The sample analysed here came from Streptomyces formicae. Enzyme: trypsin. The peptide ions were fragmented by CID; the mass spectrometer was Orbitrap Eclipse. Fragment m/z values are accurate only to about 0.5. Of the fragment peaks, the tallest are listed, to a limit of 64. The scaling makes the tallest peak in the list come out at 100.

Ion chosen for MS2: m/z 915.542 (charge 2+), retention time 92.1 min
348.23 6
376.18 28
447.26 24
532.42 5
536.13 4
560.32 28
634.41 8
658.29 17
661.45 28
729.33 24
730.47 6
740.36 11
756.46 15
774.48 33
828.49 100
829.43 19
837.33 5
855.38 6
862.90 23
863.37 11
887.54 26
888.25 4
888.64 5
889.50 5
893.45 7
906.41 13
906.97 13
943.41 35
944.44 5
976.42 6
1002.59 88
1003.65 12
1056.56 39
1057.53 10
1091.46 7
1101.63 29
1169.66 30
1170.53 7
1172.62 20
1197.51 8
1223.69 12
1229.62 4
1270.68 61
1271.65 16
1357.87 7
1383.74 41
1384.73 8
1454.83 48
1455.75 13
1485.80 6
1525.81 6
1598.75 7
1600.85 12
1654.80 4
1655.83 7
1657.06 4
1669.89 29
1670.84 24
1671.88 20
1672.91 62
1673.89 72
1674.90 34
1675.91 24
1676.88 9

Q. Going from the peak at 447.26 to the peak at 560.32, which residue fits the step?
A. The observed gap, 113.06, agrees with the residue mass of leucine or isoleucine (L/I), 113.08.

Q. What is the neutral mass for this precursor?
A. Take the m/z, subtract 1.00728, multiply what remains by 2, and you get 1829.069 Da.

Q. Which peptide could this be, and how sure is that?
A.
1. (+304.21)-AALTLIDVAGQQIGR (prob. 99%)

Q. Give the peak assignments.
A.
| m/z | ion |
|---|---|
| 658.29 | y6+ |
| 729.33 | y7+ |
| 828.49 | y8+ |
| 943.41 | y9+ |
| 1056.56 | y10+ |
| 1169.66 | y11+ |
| 1270.68 | y12+ |
| 1383.74 | y13+ |
| 1454.83 | y14+ |
| 376.18 | b1+ |
| 447.26 | b2+ |
| 560.32 | b3+ |
| 661.45 | b4+ |
| 774.48 | b5+ |
| 887.54 | b6+ |
| 1002.59 | b7+ |
| 1101.63 | b8+ |
| 1172.62 | b9+ |
| 1229.62 | b10+ |
| 1357.87 | b11+ |
| 1485.80 | b12+ |
| 1655.83 | b14+ |
| 756.46 | b5-H2O+ |
| 348.23 | a1+ |
| 532.42 | a3+ |
| 906.41 | precursor-H2O++ |
| 730.47 | y7+ isotope |
| 829.43 | y8+ isotope |
| 944.44 | y9+ isotope |
| 1003.65 | b7+ isotope |
| 1057.53 | y10+ isotope |
| 1170.53 | y11+ isotope |
| 1271.65 | y12+ isotope |
| 1384.73 | y13+ isotope |
| 1455.75 | y14+ isotope |

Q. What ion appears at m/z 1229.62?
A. The peak at m/z 1229.62 is assigned to b10+, which represents the first 10 residues (AALTLIDVAG), charge 1+.

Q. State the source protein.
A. alpha-amylase (KY5_6796, A0A291QK14), residues 579 to 593.